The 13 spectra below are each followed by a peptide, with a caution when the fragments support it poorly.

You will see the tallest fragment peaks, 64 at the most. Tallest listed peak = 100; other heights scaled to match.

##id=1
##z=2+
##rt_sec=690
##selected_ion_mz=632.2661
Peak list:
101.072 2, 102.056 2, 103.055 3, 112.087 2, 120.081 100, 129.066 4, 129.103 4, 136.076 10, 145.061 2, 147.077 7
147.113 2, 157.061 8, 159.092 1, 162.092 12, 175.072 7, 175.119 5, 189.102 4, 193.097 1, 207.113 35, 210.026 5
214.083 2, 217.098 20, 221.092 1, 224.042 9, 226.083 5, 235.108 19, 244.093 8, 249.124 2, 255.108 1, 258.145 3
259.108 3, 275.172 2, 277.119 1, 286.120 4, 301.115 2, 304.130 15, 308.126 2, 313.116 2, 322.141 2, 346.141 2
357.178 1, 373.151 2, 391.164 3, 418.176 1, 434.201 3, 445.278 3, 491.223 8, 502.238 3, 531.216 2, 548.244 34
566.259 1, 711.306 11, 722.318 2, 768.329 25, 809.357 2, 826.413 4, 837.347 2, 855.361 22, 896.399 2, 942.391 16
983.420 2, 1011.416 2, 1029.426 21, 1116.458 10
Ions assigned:
175.119  y1+
434.201  y4+
491.223  y5+
548.244  y6+
711.306  y7+
768.329  y8+
855.361  y9+
942.391  y10+
1029.426  y11+
1116.458  y12+
235.108  b2+
322.141  b3+
531.216  y6-NH3+
837.347  y9-H2O+
1011.416  y11-H2O+
217.098  b2-H2O+
304.130  b3-H2O+
391.164  b4-H2O+
207.113  a2+
145.061  SG internal
147.077  SS-CO internal
157.061  SS-H2O internal
175.072  SS internal
193.097  GY-CO internal
221.092  GY internal
308.126  SGY internal
112.087  immonium R-NH3
120.081  immonium F
136.076  immonium Y
Best hit: FSSSSGYGGGS[Formyl]SR (confidence 0.45) / FSSSSGYGGGSS[Formyl]R (confidence 0.45)
The peaks do not settle the modification site.
Protein: Keratin, type I cytoskeletal 9 (KRT9, P35527)
Organism: Homo sapiens

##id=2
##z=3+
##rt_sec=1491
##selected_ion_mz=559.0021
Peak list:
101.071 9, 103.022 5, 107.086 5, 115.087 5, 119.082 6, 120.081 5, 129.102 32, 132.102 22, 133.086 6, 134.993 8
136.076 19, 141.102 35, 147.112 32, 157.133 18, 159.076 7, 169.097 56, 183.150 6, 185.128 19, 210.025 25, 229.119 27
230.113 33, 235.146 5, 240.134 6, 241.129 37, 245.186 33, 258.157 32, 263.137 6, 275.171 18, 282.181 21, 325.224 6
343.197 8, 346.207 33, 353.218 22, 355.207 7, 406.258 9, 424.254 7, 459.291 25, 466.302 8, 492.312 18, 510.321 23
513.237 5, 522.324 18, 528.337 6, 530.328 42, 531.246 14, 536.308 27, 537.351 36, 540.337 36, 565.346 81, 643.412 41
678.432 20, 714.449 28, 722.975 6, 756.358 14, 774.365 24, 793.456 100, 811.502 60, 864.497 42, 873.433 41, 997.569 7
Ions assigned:
147.112  y1+
275.171  y2+
346.207  y3+
459.291  y4+
530.328  y5+
643.412  y6+
714.449  y7+
811.502  y8+
406.258  y8++
997.569  y10+
258.157  b2+
355.207  b3+
565.346  b5+
678.432  b6+
793.456  b7+
864.497  b8+
129.102  y1-H2O+
241.129  b2-NH3+
537.351  a5+
141.102  AP-CO internal
157.133  AL-CO internal
169.097  AP internal
185.128  AL internal
229.119  ID internal
240.134  APA internal
282.181  PAL internal
353.218  APAL internal
466.302  PALAL internal
536.308  PPIID internal
101.071  immonium Q
Best hit: TRPPIIDAPALALAQK (confidence 0.99)
Protein: Multifunctional protein CAD (CAD, P27708)
Organism: Homo sapiens
Order not shown by the fragments: T1-R2, P4-I5

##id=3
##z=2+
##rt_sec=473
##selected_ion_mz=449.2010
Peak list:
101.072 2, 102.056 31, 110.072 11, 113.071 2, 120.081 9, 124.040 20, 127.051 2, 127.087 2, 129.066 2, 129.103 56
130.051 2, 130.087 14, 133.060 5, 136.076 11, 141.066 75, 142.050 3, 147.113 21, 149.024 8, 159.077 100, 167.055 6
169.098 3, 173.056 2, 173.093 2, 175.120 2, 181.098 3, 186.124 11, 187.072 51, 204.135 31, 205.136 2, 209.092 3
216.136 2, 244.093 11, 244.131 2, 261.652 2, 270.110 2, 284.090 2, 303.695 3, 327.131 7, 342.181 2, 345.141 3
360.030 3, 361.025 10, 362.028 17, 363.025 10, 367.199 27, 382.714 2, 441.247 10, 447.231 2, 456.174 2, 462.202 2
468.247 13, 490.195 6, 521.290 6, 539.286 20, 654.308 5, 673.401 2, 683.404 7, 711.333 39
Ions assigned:
147.113  y1+
204.135  y2+
367.199  y3+
468.247  y4+
539.286  y5+
654.308  y6+
711.333  y7+
187.072  b2+
244.093  b3+
129.103  y1-H2O+
130.087  y1-NH3+
186.124  y2-H2O+
159.077  a2+
173.056  GD internal
173.093  AT internal
345.141  GDAT internal
102.056  immonium E
136.076  immonium Y
Best hit: GEGDATYGK (confidence 0.99)
Protein: Green fluorescent protein (GFP, P42212)
Organism: Aequorea victoria
Order not shown by the fragments: G1-E2

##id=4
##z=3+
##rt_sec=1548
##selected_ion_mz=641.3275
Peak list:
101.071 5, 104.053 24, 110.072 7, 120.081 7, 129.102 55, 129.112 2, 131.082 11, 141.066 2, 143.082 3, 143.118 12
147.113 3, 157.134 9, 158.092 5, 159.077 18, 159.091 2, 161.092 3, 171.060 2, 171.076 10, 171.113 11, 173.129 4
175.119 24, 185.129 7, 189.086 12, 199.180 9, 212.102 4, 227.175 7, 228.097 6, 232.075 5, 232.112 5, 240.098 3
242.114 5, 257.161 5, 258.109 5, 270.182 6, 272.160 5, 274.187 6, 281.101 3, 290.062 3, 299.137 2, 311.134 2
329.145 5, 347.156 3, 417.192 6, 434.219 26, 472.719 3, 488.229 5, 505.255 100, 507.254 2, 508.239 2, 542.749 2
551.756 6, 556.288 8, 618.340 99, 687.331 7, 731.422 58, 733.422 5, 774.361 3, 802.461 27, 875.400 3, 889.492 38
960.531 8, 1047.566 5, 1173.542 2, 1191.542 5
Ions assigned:
175.119  y1+
274.187  y2+
434.219  y3+
505.255  y4+
618.340  y5+
731.422  y6+
802.461  y7+
889.492  y8+
960.531  y9+
1047.566  y10+
171.113  b2+
270.182  b3+
774.361  b7+
1191.542  b12+
158.092  y1-NH3+
257.161  y2-NH3+
417.192  y3-NH3+
488.229  y4-NH3+
687.331  b6-H2O+
472.719  b9-H2O++
508.239  b10-H2O++
551.756  b11-H2O++
1173.542  b12-H2O+
143.118  a2+
131.082  SA-CO internal
141.066  SA-H2O internal
143.082  S[Dehydrated]T-CO internal
157.134  AL-CO internal
159.077  SA internal
161.092  TS-CO internal
171.076  S[Dehydrated]T internal
185.129  AL internal
189.086  TS internal
199.180  LL-CO internal
227.175  LL internal
232.075  AC[Carbamidomethyl] internal
240.098  S[Dehydrated]TS-H2O internal
258.109  S[Dehydrated]TS internal
272.160  SAL internal
329.145  S[Dehydrated]TSA internal
347.156  TSAS internal
104.053  immonium M
Best hit: LGVKC[Carbamidomethyl]M[Oxidation]S[Dehydrated]TSASALLAC[Carbamidomethyl]VR (confidence 0.20) / LGVKC[Carbamidomethyl]M[Oxidation]ST[Dehydrated]SASALLAC[Carbamidomethyl]VR (confidence 0.10)
The peaks do not settle the modification site.

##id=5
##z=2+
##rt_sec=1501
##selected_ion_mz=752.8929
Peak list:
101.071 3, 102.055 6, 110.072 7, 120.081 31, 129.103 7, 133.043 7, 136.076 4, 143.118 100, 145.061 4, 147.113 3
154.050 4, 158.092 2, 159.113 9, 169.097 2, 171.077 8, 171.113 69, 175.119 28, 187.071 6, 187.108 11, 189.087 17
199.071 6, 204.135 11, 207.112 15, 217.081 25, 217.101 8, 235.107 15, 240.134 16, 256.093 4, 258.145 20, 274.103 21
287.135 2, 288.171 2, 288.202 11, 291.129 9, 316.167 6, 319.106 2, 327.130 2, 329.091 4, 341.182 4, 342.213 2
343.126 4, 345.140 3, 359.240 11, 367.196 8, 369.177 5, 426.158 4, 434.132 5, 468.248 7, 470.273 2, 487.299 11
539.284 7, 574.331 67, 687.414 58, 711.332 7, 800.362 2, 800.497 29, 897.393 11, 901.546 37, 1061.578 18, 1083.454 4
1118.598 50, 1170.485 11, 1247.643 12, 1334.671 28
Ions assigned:
175.119  y1+
288.202  y2+
359.240  y3+
487.299  y4+
574.331  y5+
687.414  y6+
800.497  y7+
901.546  y8+
1061.578  y9+
1118.598  y10+
1247.643  y11+
1334.671  y12+
171.113  b2+
258.145  b3+
158.092  y1-NH3+
342.213  y3-NH3+
470.273  y4-NH3+
240.134  b3-H2O+
369.177  b4-H2O+
800.362  b8-H2O+
143.118  a2+
159.113  VS-CO internal
169.097  VS-H2O internal
187.071  EG internal
187.108  VS internal
189.087  SE-CO internal
199.071  SE-H2O internal
217.081  SE internal
256.093  SEG-H2O internal
274.103  SEG internal
287.135  SQA internal
319.106  GC[Carbamidomethyl]T internal
434.132  SEGC[Carbamidomethyl] internal
101.071  immonium Q
102.055  immonium E
133.043  immonium C(cam)
Best hit: AVSEGC[Carbamidomethyl]TLLSQALR (confidence 0.99)
Protein: Talin rod domain-containing protein 1 (TLNRD1, Q9H1K6)
Organism: Homo sapiens
Order not shown by the fragments: A1-V2

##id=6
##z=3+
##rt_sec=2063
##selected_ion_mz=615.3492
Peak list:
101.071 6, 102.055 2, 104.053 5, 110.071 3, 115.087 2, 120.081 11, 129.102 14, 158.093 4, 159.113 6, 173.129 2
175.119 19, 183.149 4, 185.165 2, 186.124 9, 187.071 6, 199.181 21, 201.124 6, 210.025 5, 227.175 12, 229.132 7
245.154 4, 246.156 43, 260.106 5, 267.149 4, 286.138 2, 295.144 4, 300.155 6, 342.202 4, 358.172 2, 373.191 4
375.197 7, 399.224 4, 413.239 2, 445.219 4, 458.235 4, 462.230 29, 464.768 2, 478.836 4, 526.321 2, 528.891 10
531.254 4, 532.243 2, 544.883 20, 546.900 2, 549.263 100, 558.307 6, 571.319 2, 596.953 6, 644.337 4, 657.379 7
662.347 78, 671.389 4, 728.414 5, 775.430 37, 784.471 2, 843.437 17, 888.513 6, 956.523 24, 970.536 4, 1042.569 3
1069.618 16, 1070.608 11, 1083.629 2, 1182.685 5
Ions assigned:
175.119  y1+
246.156  y2+
375.197  y3+
462.230  y4+
549.263  y5+
662.347  y6+
775.430  y7+
888.513  y8+
186.124  b2+
445.219  b4+
558.307  b5+
657.379  b6+
728.414  b7+
843.437  b8+
956.523  b9+
1182.685  b11+
158.093  y1-NH3+
229.132  y2-NH3+
358.172  y3-NH3+
531.254  y5-H2O+
644.337  y6-H2O+
173.129  LS-CO internal
187.071  AD internal
199.181  LL-CO internal
201.124  LS internal
227.175  LL internal
260.106  MQ internal
286.138  VAD internal
300.155  ADL internal
342.202  DLL internal
373.191  MQL internal
399.224  LVAD internal
413.239  ADLL internal
101.071  immonium Q
102.055  immonium E
104.053  immonium M
Best hit: GKMQLVADLLLLSSEAR (confidence 0.99)
Protein: Talin rod domain-containing protein 1 (TLNRD1, Q9H1K6)
Organism: Homo sapiens
Order not shown by the fragments: G1-K2, M3-Q4

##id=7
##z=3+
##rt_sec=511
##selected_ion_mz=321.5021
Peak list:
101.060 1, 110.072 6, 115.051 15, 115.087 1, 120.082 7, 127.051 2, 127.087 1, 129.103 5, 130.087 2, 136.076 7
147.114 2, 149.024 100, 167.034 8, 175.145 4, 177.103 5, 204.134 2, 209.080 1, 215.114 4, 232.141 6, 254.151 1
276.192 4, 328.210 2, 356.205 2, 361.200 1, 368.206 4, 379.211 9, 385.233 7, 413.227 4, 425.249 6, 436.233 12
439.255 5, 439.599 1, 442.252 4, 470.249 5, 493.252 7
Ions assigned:
379.211  y3+
436.233  y4+
493.252  y5+
115.051  b2+
356.205  b4+
413.227  b5+
470.249  b6+
361.200  y3-H2O+
328.210  a4+
385.233  a5+
442.252  a6+
120.082  immonium F
Best hit: GGR[Dimethyl]GGGGGGFR (confidence 0.85)
Protein: H/ACA ribonucleoprotein complex subunit 1 (GAR1, Q9NY12)
Organism: Homo sapiens
Order not shown by the fragments: R3-G4, G9-R11

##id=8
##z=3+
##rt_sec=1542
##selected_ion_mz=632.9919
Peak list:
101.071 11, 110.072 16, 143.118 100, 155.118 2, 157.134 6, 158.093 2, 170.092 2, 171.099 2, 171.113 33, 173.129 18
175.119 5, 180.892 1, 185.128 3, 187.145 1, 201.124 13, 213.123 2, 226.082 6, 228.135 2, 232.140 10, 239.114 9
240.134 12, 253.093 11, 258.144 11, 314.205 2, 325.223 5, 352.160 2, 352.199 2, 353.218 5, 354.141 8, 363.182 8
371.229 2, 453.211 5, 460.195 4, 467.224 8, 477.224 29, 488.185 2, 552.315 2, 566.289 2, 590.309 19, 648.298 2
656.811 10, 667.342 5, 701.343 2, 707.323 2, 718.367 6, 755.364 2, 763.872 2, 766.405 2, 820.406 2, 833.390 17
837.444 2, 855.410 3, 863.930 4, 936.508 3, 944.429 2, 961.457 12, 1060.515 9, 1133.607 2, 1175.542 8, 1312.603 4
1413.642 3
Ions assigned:
175.119  y1+
232.140  y2+
363.182  y3+
477.224  y4+
239.114  y4++
590.309  y5+
718.367  y6+
833.390  y7+
961.457  y8+
1060.515  y9+
1175.542  y10+
1312.603  y11+
656.811  y11++
1413.642  y12+
707.323  y12++
763.872  y13++
820.406  y14++
863.930  y15++
171.113  b2+
258.144  b3+
371.229  b4+
837.444  b8+
936.508  b9+
158.093  y1-NH3+
460.195  y4-NH3+
701.343  y6-NH3+
944.429  y8-NH3+
648.298  y11-NH3++
755.364  y13-NH3++
855.410  y15-NH3++
240.134  b3-H2O+
353.218  b4-H2O+
143.118  a2+
173.129  LS-CO internal
201.124  LS internal
228.135  VQ internal
253.093  HD internal
314.205  LSI internal
352.160  HDV internal
352.199  LTH internal
354.141  THD internal
453.211  THDV internal
467.224  LTHD internal
101.071  immonium Q
110.072  immonium H
Best hit: GLSILTHDVQS[Formyl]QLNMGR (confidence 0.90)
Protein: Talin rod domain-containing protein 1 (TLNRD1, Q9H1K6)
Organism: Homo sapiens
Order not shown by the fragments: G1-L2

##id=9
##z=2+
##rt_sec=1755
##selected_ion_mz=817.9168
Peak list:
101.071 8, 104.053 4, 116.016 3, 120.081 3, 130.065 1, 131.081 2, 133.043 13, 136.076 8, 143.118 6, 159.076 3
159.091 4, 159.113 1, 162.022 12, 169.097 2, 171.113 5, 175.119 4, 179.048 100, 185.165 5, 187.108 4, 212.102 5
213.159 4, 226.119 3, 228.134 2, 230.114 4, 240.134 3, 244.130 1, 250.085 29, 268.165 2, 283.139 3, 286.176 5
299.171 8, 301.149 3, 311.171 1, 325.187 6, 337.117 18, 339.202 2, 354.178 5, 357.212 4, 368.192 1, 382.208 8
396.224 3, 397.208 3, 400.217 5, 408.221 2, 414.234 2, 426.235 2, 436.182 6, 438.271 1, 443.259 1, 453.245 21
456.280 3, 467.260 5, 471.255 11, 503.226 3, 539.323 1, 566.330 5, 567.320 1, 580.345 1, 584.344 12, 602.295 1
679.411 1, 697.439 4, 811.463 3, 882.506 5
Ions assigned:
179.048  y1+
250.085  y2+
337.117  y3+
436.182  y4+
171.113  b2+
299.171  b3+
400.217  b4+
471.255  b5+
584.344  b6+
811.463  b9+
882.506  b10+
382.208  b4-H2O+
453.245  b5-H2O+
566.330  b6-H2O+
567.320  b6-NH3+
679.411  b7-H2O+
143.118  a2+
443.259  a5+
131.081  SA-CO internal
159.076  SA internal
159.113  SV-CO internal
169.097  SV-H2O internal
187.108  SV internal
212.102  QT-H2O internal
228.134  VQ internal
230.114  QT internal
268.165  TAI-H2O internal
283.139  QTA-H2O internal
286.176  TAI internal
301.149  QTA internal
357.212  VVSA internal
414.234  QTAI internal
101.071  immonium Q
104.053  immonium M
133.043  immonium C(cam)
Best hit: AVQTAILGGAMSVVSAC[Carbamidomethyl] (confidence 0.99)
Protein: Talin rod domain-containing protein 1 (TLNRD1, Q9H1K6)
Organism: Homo sapiens
Order not shown by the fragments: A1-V2, L7-G9, M11-V13

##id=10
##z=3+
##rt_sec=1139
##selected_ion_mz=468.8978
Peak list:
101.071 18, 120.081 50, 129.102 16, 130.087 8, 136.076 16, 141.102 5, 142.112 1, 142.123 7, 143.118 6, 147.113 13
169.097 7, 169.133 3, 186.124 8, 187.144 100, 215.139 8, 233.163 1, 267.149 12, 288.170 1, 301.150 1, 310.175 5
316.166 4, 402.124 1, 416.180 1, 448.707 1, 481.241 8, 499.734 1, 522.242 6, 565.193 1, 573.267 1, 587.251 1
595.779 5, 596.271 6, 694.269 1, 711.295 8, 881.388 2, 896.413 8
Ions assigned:
147.113  y1+
310.175  y2+
481.241  y4+
596.271  y5+
711.295  y6+
896.413  y7+
448.707  y7++
522.242  y8++
595.779  y9++
215.139  b2+
129.102  y1-H2O+
130.087  y1-NH3+
694.269  y6-NH3+
187.144  a2+
301.150  K[Carbamidomethyl]D internal
402.124  DDGN internal
416.180  K[Carbamidomethyl]DD internal
120.081  immonium F
136.076  immonium Y
Best hit: TIFFK[Carbamidomethyl]DDGNYK (confidence 0.75)

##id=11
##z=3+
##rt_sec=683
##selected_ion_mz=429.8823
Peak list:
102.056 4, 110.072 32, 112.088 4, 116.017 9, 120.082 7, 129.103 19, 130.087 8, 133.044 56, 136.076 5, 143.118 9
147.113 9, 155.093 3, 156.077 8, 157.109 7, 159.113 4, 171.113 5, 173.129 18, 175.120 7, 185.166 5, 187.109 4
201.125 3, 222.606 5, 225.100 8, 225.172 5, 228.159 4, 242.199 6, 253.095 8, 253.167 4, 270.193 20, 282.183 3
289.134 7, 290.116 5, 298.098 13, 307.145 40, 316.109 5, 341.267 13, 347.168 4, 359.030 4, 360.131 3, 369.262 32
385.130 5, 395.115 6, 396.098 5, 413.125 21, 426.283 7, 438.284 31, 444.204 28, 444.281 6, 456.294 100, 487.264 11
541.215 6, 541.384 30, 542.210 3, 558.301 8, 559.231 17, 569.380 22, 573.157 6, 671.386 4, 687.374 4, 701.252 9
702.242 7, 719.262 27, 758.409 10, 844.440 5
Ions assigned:
147.113  y1+
307.145  y2+
444.204  y3+
222.606  y3++
559.231  y4+
270.193  b2+
369.262  b3+
456.294  b4+
844.440  b7+
129.103  y1-H2O+
130.087  y1-NH3+
289.134  y2-H2O+
290.116  y2-NH3+
541.215  y4-H2O+
542.210  y4-NH3+
253.167  b2-NH3+
438.284  b4-H2O+
242.199  a2+
341.267  a3+
159.113  VS-CO internal
187.109  VS internal
225.100  DH-CO internal
253.095  DH internal
298.098  HC[Carbamidomethyl] internal
413.125  DHC[Carbamidomethyl] internal
110.072  immonium H
112.088  immonium R-NH3
133.044  immonium C(cam)
Best hit: RLVSVC[Propionamide]DHC[Carbamidomethyl]K (confidence 0.75)

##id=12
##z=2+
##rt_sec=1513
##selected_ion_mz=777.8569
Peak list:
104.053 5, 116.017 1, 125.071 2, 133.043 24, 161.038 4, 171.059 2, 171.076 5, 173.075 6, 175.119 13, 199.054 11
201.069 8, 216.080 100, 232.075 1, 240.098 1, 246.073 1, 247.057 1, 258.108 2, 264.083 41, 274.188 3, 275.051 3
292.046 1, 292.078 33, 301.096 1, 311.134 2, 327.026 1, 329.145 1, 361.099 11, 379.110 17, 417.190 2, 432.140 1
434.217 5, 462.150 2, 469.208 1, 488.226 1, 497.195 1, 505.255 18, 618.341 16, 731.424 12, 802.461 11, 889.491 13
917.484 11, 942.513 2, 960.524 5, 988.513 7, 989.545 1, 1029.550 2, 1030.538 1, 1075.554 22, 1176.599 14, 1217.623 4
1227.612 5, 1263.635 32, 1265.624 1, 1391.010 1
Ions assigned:
175.119  y1+
274.188  y2+
434.217  y3+
505.255  y4+
618.341  y5+
731.424  y6+
802.461  y7+
889.491  y8+
960.524  y9+
1075.554  y10+
1176.599  y11+
1263.635  y12+
292.078  b2+
379.110  b3+
417.190  y3-NH3+
488.226  y4-NH3+
942.513  y9-H2O+
361.099  b3-H2O+
462.150  b4-H2O+
133.043  a1+
264.083  a2+
232.075  AC[Carbamidomethyl] internal
104.053  immonium M
Best hit: C[Carbamidomethyl]MSTS[Formyl]ASALLAC[Carbamidomethyl]VR (confidence 0.80) / C[Carbamidomethyl]MSTSAS[Formyl]ALLAC[Carbamidomethyl]VR (confidence 0.05)
The peaks do not settle the modification site.
Protein: Talin rod domain-containing protein 1 (TLNRD1, Q9H1K6)
Organism: Homo sapiens

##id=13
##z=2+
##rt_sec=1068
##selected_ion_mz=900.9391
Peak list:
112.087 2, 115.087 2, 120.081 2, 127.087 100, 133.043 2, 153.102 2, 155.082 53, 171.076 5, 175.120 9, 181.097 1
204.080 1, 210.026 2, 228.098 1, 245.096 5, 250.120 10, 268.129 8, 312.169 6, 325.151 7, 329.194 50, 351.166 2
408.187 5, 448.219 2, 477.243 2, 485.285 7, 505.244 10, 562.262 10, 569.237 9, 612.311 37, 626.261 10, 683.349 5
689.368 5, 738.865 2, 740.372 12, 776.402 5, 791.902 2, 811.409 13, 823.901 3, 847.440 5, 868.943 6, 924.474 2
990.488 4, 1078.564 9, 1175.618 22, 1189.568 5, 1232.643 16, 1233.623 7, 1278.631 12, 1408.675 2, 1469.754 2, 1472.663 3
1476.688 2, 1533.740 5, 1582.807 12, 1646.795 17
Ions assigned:
175.120  y1+
448.219  y4+
505.244  y5+
738.865  y16++
1533.740  y17+
1646.795  y18+
823.901  y18++
155.082  b2+
268.129  b3+
325.151  b4+
250.120  b3-H2O+
1278.631  b15-H2O+
127.087  a2+
171.076  P[Oxidation]G internal
112.087  immonium R-NH3
Best hit: GPP[Oxidation]GPMGPPGLAGPPGESGR (confidence 0.35)

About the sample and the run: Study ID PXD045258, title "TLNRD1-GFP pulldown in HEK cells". The sample derives from Homo sapiens. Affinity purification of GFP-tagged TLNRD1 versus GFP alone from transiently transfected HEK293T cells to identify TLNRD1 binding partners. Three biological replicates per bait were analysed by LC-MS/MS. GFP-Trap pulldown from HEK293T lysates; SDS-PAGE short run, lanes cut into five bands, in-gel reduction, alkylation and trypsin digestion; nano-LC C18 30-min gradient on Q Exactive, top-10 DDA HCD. Recorded for this sample: strain: HEK293T; material: cell lysate; genotype: transient expression of GFP-TLNRD1; treatment: GFP-TLNRD1 bait; medium: DMEM with 10% fetal bovine serum; extract: GFP-Trap pulldown. Enzymatic digestion was performed using trypsin. MS instrument: Orbitrap Fusion Lumos | fragmentation: HCD.